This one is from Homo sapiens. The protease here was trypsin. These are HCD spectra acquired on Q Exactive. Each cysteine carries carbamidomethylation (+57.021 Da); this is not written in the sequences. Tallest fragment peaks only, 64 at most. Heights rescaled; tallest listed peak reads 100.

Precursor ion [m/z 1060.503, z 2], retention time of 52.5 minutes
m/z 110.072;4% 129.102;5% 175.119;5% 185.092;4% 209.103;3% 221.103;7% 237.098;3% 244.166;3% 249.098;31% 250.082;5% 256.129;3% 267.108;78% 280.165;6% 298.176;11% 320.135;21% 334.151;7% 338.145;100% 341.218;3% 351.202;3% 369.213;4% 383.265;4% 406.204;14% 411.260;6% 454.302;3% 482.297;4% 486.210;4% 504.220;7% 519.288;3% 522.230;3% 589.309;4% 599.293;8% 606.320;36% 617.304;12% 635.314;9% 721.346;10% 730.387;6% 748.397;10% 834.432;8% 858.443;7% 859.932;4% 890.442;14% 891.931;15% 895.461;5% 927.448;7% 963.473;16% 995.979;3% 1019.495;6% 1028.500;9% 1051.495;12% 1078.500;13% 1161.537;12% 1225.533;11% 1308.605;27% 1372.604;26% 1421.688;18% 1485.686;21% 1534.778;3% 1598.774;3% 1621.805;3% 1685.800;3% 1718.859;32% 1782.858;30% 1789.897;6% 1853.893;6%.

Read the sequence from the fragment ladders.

The 2+ precursor ion, m/z 1060.503, has neutral mass 2118.991 Da.

y series | from C-terminus | start H2O + H+ (19.018):
y1 175.119: +156.101 = R
y? 406.204: +231.085 = maybe A + C(+57.02); order not shown
y? 519.288: +113.084 = L/I
y? 606.320: +87.032 = S
y? 721.346: +115.026 = D
y? 834.432: +113.086 = L/I
y? 963.473: +129.041 = E
y? 1078.500: +115.027 = D
y? 1225.533: +147.033 = M(+15.99)
y? 1372.604: +147.071 = F
y? 1485.686: +113.082 = L/I
y? 1598.774: +113.088 = L/I
y? 1685.800: +87.026 = S
y? 1782.858: +97.058 = P
y? 1853.893: +71.035 = A
Intact peptide (MH+) less the final y ion: 266.11 = maybe E + H; order not shown

In the b series, reading runs from the N-terminus and begins at a proton (1.007):
b2 267.108: +266.101 = maybe E + H; order not shown
b3 338.145: +71.037 = A
b5 522.230: +184.085 = maybe P + S; order not shown
b6 635.314: +113.084 = L/I
b7 748.397: +113.083 = L/I
b8 895.461: +147.064 = F

Partial sequence: [gap 266.101]APSLLFM(+15.99)DELDSL[gap 231.085]R. L is written for L/I.

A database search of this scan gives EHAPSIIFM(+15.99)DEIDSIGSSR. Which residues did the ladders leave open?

Gap 266.101 -> EH (266.102)
Gap 231.085 -> GSS (231.086)
Calculated mass 2118.989 Da; observed 2118.991 Da.

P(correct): 99%
Fragment matches:
* 338.145 = b3
* 267.108 = b2
* 606.320 = y6
* 1718.859 = y16-CH4SO
* 249.098 = b2-H2O
* 1782.858 = y16
* 1308.605 = y12-CH4SO
* 1372.604 = y12
* 1485.686 = y13
* 320.135 = b3-H2O
* 1421.688 = y13-CH4SO
* 963.473 = y9
* 891.931 = y16^2
* 406.204 = y4
* 1078.500 = y10
* 1161.537 = y11-CH4SO
* 617.304 = b6-H2O
* 1051.495 = precursor-H2O^2
* 298.176 = int. PSI
* 1225.533 = y11
* 721.346 = y7
* 748.397 = b7
* 1028.500 = precursor-CH4SO^2
* 635.314 = b6
* 834.432 = y8
* 927.448 = y17^2
* 504.220 = b5-H2O
* 1789.897 = y17-CH4SO
* 730.387 = b7-H2O
* 411.260 = int. PSII
* 280.165 = int. PSI-H2O
* 1853.893 = y17
* 175.119 = y1
* 895.461 = b8
* 110.072 = Imm-H
* 369.213 = int. APSI
* 859.932 = y16-CH4SO^2
* 185.092 = int. PS
* 1685.800 = y15
* 1534.778 = y14-CH4SO
* 522.230 = b5
* 209.103 = int. HA
* 519.288 = y5
* 995.979 = y18^2
* 1621.805 = y15-CH4SO
* 256.129 = int. APS
* 1598.774 = y14